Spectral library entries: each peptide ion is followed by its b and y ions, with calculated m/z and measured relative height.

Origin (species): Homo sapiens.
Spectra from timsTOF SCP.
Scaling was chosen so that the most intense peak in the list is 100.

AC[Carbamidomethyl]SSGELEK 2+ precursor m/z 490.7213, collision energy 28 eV
389.239 58% y3+
518.282 96% y4+
575.304 100% y5+
592.203 76% b6+
662.336 86% y6+
749.368 65% y7+
909.398 95% y8+

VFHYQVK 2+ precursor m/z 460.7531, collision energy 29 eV
246.181 40% y2+
374.240 78% y3+
384.203 64% b3+
537.303 100% y4+
547.266 19% b4+
674.362 74% y5+
675.325 81% b5+
774.393 72% b6+
821.430 52% y6+

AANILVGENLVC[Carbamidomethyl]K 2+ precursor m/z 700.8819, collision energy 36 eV
257.124 56% b3+
307.143 71% y2+
370.208 56% b4+
406.212 71% y3+
483.293 69% b5+
519.296 91% y4+
633.339 22% y5+
639.382 43% b7+
762.381 58% y6+
819.403 100% y7+
882.468 57% b9+
918.471 100% y8+
995.552 60% b10+
1031.555 68% y9+

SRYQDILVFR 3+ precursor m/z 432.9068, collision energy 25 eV
244.140 54% b2+
322.187 54% y2+
421.256 100% y3+
534.340 39% y4+
647.424 49% y5+
650.289 77% b5+
763.373 46% b6+
890.509 55% y7+

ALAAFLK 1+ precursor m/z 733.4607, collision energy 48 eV
256.166 80% b3+
327.203 60% b4+
407.265 100% y3+
474.271 52% b5+
478.302 49% y4+
549.340 11% y5+
587.355 26% b6+

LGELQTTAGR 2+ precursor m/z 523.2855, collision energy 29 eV
232.140 100% y2+
300.155 82% b3+
404.225 55% y4+
413.239 27% b4+
505.273 51% y5+
541.298 70% b5+
633.331 74% y6+
743.393 62% b7+
746.416 68% y7+
875.458 33% y8+
932.480 49% y9+

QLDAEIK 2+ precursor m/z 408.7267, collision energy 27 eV
260.197 44% y2+
357.177 44% b3+
389.239 78% y3+
460.277 44% y4+
575.304 100% y5+
688.388 46% y6+

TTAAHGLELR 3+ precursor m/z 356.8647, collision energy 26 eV
288.203 38% y2+
362.709 100% y6++
398.227 25% y7++
417.246 23% y3+
484.270 60% y9++
530.330 29% y4+
587.351 65% y5+
724.410 33% y6+
795.447 21% y7+

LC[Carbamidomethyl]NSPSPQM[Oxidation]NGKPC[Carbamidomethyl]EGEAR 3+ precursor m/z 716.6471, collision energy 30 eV
274.122 54% b2+
388.165 39% b3+
432.220 51% y4+
473.724 41% y8++
475.197 45% b4+
559.256 100% y10++
572.250 33% b5+
665.798 40% b12++
745.330 50% y13++
788.846 34% y14++
818.346 5% y7+
837.372 56% y15++
880.888 73% y16++
937.910 92% y17++